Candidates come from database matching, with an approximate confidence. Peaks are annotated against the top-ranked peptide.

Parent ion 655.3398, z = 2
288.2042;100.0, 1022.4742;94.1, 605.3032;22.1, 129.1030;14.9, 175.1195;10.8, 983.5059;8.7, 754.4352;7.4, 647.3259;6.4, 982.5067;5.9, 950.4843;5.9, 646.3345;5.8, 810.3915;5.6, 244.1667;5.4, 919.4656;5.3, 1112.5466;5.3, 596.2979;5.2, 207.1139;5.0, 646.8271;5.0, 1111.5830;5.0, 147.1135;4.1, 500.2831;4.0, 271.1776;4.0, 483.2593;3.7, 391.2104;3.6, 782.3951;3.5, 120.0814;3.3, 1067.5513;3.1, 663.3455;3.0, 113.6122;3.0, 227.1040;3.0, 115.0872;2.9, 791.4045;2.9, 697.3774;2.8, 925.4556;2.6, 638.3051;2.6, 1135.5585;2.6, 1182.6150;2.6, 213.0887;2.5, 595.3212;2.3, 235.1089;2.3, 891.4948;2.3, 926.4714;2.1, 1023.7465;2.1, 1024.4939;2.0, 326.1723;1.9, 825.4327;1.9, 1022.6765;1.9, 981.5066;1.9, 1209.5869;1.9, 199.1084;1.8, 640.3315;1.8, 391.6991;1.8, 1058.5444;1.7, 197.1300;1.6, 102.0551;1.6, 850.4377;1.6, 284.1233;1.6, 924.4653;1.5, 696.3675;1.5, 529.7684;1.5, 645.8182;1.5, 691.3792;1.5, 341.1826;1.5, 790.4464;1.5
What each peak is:
immonium F: 120.08
y1: 175.12
a2: 207.11
int(PD): 213.09
b2: 235.11
y2-NH3: 271.18
y2: 288.20
int(PDL): 326.17
b3: 391.21
y4-NH3: 483.26
y4: 500.28
y8-NH3 2+: 529.77
precursor-H2O 2+: 646.33
precursor-NH3 2+: 646.83
b5: 647.33
y5: 663.35
a6: 782.40
y6: 791.40
b6: 810.39
y7: 919.47
b8: 1022.47
y8-NH3: 1058.54
b9: 1135.56
Candidates, best first:
  SFRQQYPDLR	0.99
Elemental formula: C58H88N18O17
Calculated monoisotopic mass: 1308.6575 Da
Mass error: +5.8 ppm
Intensity explained: 65%
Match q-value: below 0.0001
Protein match: Agmatinase (DEACI_0579, A0A8S0X3B3)
Protein positions: 125-134
Measured neutral mass: 1308.665 Da
Probably co-isolated: KAGYTVYGINPK (2+), giving y1 147.11, y2 244.17, y6 691.38, y7 790.45, y8 891.49, b10 1067.55, y10 1111.58, y11 1182.62

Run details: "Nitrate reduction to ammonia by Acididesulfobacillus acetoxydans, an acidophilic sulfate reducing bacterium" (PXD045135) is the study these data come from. This sample is of Acididesulfobacillus acetoxydans origin. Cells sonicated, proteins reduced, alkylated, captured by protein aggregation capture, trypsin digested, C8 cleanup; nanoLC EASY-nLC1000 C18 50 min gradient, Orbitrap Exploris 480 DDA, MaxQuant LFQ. Experimental condition: strain: DSM 29876; material: cells; medium: anoxic basal medium with glycerol and yeast extract; time: mid-exponential phase; treatment: sulfate as electron acceptor (20 mM sulfate). The peptides result from digestion with trypsin. Instrument: Orbitrap Exploris 480, HCD.